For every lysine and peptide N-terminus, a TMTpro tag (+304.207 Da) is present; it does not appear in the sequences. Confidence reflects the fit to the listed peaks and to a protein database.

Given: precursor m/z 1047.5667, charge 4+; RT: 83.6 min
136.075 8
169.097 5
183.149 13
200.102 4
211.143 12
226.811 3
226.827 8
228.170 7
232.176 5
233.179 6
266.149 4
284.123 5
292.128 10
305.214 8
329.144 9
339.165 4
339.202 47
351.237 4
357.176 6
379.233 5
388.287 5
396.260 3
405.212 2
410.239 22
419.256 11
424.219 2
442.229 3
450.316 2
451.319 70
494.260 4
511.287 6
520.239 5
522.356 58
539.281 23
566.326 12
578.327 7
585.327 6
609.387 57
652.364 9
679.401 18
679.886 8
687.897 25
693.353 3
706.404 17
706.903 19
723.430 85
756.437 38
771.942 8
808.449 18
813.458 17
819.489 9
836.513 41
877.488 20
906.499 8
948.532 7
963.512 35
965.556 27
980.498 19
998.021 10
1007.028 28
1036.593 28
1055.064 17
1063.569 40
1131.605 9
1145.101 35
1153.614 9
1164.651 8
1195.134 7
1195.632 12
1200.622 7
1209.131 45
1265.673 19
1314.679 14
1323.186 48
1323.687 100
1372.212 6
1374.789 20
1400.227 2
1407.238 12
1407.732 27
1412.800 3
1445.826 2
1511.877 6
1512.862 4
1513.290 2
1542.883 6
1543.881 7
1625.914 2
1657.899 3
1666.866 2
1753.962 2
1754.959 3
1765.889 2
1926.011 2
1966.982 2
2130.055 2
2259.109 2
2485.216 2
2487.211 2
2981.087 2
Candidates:
1. NFIEGDKVNQGDSLYQIDPAPLQAELNSAK - near certain, 99%
Modified residues: only the fixed ones
Molecular formula: C167[13C]21H299N41[15N]6O59
Mass error: +0.2 ppm
Explained intensity: 88%
Backbone bonds with an ion: 25 of 29
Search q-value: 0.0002
Residues whose order the peaks leave open: I3-E4, G5-D6, G11-D12, P21-L22
Fragment assignments: 136.075 = Y immonium, 169.097 = PA internal, 183.149 = PL-CO internal, 200.102 = QA internal, 211.143 = PL internal, 266.149 = PAP internal, 284.123 = DPA internal, 292.128 = YQ internal, 305.214 = cleaved tag, 329.144 = QAE internal, 339.202 = PLQ internal, 357.176 = QID internal, 379.233 = PAPL internal, 405.212 = LYQ internal, 410.239 = APLQ internal, 419.256 = b1, 442.229 = LQAE internal, 451.319 = y1, 520.239 = YQID internal, 522.356 = y2, 539.281 = PLQAE internal, 566.326 = b2, 578.327 = PAPLQA internal, 609.387 = y3, 652.364 = PLQAEL internal, 687.897 = y10++, 706.404 = y4-NH3, 706.903 = b7++, 723.430 = y4, 756.437 = b8++, 771.942 = y12++, 808.449 = b4, 813.458 = b9++, 819.489 = y5-NH3, 836.513 = y5, 877.488 = b10++, 948.532 = y6-NH3, 963.512 = b12++, 965.556 = y6, 980.498 = b6, 998.021 = b13-H2O++, 1007.028 = b13++, 1036.593 = y7, 1055.064 = b14-NH3++, 1063.569 = b14++, 1145.101 = b15++, 1164.651 = y8, 1200.622 = b16-NH3++, 1209.131 = b16++, 1265.673 = b17++, 1314.679 = b18-NH3++, 1323.186 = b18++, 1323.687 = b18++ M+1, 1374.789 = y10, 1407.238 = b20++, 1407.732 = b20++ M+1, 1412.800 = b7, 1445.826 = y11, 1511.877 = b8, 1542.883 = y12, 1543.881 = y12 M+1, 1625.914 = b9, 1657.899 = y13, 1753.962 = b10, 1754.959 = b10 M+1, 1926.011 = b12

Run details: Proteins were digested with trypsin. MS used: Orbitrap Fusion Lumos.